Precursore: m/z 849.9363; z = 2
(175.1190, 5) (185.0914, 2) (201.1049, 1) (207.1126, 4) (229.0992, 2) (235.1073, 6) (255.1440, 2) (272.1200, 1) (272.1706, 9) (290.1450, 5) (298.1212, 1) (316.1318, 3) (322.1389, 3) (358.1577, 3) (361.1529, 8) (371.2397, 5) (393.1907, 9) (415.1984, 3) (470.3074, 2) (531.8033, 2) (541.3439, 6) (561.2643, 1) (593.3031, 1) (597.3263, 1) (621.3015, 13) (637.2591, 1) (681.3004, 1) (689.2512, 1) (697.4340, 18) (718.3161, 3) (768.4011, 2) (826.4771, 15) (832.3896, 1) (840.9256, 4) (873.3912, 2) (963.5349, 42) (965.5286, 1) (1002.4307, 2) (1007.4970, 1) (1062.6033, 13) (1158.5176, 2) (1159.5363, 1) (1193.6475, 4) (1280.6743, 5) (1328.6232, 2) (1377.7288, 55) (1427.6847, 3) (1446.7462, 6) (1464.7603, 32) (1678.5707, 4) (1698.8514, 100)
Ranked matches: {"YASPSMVHEGVAVVPR": "secure, 99%"}
Modified residues: none
Formula: C75H119N21O22S
Share of listed intensity explained: 87%
Protein's organism: Homo sapiens
Precursor neutral mass: 1697.858 Da
Termini: one end was not made by the enzyme
Order not fixed by the main ion series: G10-V11
Assignments: y1 = 175.1190 | internal SP = 185.0914 | a2 = 207.1126 | b2 = 235.1073 | y2-17 = 255.1440 | y2 = 272.1706 | internal PSM-18 = 298.1212 | internal PSM = 316.1318 | b3 = 322.1389 | y3 = 371.2397 | internal PSMV = 415.1984 | y4 = 470.3074 | y10^2 = 531.8033 | y5 = 541.3439 | y11^2 = 597.3263 | b6 = 637.2591 | internal PSMVHE = 681.3004 | y7 = 697.4340 | b7-18 = 718.3161 | y15^2 = 768.4011 | y8 = 826.4771 | prec-18^2 = 840.9256 | b8 = 873.3912 | y9 = 963.5349 | b9 = 1002.4307 | y10 = 1062.6033 | b11 = 1158.5176 | y11 = 1193.6475 | y12 = 1280.6743 | b13 = 1328.6232 | y13 = 1377.7288 | b14 = 1427.6847 | y14-18 = 1446.7462 | y14 = 1464.7603 | prec = 1698.8514

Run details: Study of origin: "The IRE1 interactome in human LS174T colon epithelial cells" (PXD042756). Organism of origin: Homo sapiens. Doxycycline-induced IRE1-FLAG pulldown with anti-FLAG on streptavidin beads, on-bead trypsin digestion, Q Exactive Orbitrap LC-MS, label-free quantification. Experimental condition: strain: LS174T; material: colon epithelial cell line. Protease for the digest: trypsin. Recorded on Q Exactive. Fragment m/z values are singly charged equivalents where a charge could be assigned, and as recorded otherwise.